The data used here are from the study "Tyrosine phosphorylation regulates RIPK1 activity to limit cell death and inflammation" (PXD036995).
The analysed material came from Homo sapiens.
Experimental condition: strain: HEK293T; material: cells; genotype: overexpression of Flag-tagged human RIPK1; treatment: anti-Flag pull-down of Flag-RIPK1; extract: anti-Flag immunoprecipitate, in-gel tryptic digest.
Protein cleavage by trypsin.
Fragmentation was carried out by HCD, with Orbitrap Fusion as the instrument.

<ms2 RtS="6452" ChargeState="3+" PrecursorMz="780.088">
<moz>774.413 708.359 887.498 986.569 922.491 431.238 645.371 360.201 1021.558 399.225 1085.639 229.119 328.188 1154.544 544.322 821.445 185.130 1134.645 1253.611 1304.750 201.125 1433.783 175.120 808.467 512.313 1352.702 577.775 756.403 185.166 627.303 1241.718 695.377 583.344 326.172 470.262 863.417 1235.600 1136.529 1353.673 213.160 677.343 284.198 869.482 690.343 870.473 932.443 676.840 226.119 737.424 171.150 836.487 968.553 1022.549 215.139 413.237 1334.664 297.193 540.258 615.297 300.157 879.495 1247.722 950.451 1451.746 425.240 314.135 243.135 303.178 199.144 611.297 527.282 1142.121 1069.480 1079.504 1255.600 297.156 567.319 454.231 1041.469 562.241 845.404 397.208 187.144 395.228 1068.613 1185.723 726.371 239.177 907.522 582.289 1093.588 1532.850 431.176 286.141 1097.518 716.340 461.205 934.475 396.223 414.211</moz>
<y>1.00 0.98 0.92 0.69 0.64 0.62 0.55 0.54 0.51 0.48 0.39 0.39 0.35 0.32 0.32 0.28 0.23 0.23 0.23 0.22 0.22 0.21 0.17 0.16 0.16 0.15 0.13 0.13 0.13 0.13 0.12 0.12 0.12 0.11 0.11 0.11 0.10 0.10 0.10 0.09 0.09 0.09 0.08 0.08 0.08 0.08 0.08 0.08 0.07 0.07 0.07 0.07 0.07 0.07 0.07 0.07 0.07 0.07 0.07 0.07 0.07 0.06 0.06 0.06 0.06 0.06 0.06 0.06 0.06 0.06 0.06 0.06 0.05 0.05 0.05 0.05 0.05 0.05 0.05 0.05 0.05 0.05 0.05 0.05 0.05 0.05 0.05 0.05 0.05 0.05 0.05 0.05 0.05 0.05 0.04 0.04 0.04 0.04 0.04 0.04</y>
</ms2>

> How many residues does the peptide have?
Peptide length = 22 residues.

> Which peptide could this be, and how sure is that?
LAVDTDTFSFGVVVLETLAGQR - firm, 99%

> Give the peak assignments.
y1 = 175.120, y2 = 303.178, y3 = 360.201, y4 = 431.238, y5 = 544.322, y6 = 645.371, y7 = 774.413, y8 = 887.498, y9 = 986.569, y10 = 1085.639, y12 = 1241.718, b2 = 185.130, b3 = 284.198, b4 = 399.225, b6 = 615.297, b8 = 863.417, b9 = 950.451, b10 = 1097.518, b11 = 1154.544, b12 = 1253.611, b14 = 1451.746, y4-NH3 = 414.211, y7-H2O = 756.403, y8-H2O = 869.482, y8-NH3 = 870.473, y9-H2O = 968.553, y10-NH3 = 1068.613, b8-H2O = 845.404, b9-H2O = 932.443, b10-H2O = 1079.504, b11-H2O = 1136.529, b12-H2O = 1235.600, b13-H2O = 1334.664, internal VV-CO = 171.150, internal VL-CO = 185.166, internal TL-CO = 187.144, internal VV = 199.144, internal VL = 213.160, internal TL = 215.139, internal LE = 243.135, internal AVD = 286.141, internal VDTD = 431.176

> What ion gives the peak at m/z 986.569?
That peak, m/z 986.569, is y9: the last 9 residues (VLETLAGQR), charge 1+.

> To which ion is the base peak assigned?
mz=774.413; ion=y7; description=the last 7 residues (ETLAGQR), charge 1+

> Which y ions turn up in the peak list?
y1, y2, y3, y4, y5, y6, y7, y8, y9, y10 and y12.

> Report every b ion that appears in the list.
b2, b3, b4, b6, b8, b9, b10, b11, b12 and b14.